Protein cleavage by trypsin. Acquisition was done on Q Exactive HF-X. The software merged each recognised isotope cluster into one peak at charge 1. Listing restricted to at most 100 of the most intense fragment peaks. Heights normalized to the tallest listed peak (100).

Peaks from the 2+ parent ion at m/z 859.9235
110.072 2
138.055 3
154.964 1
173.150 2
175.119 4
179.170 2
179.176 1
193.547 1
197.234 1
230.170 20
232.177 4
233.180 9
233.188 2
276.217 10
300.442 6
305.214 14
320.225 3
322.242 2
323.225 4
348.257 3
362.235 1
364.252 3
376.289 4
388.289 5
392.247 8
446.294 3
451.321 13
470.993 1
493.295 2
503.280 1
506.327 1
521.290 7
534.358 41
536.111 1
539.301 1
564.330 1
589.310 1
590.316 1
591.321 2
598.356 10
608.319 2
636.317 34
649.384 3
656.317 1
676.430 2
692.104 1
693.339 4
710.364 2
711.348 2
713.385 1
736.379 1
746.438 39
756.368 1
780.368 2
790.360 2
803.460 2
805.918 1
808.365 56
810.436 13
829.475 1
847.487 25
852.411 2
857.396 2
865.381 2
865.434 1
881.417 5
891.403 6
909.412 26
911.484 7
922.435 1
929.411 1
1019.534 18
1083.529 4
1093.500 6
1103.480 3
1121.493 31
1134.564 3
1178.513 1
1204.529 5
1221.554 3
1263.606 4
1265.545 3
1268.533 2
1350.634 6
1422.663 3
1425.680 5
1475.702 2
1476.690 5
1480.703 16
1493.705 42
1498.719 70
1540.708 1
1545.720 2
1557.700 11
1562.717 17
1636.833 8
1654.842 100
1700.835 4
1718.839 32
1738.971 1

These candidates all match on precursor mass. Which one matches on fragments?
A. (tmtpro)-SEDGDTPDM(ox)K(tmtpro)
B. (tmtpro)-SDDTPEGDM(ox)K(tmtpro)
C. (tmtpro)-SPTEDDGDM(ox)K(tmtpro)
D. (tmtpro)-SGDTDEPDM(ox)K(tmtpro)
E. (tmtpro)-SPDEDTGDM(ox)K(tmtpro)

(tmtpro)-SEDGDTPDM(ox)K(tmtpro), listed as A.

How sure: 0.99
Peak labels:
  451.321 y1
  598.356 y2
  713.385 y3
  810.436 y4
  911.484 y5
  1083.529 y7
  392.247 b1
  521.290 b2
  636.317 b3
  693.339 b4
  808.365 b5
  909.412 b6
  1121.493 b8
  1268.533 b9
  534.358 y2-CH4SO
  649.384 y3-CH4SO
  746.438 y4-CH4SO
  847.487 y5-CH4SO
  1019.534 y7-CH4SO
  1134.564 y8-CH4SO
  1263.606 y9-CH4SO
  503.280 b2-H2O
  790.360 b5-H2O
  891.403 b6-H2O
  1103.480 b8-H2O
  1204.529 b9-CH4SO
  364.252 a1
  493.295 a2
  608.319 a3
  780.368 a5
  881.417 a6
  1093.500 a8
  1718.839 parent
  305.214 tag ion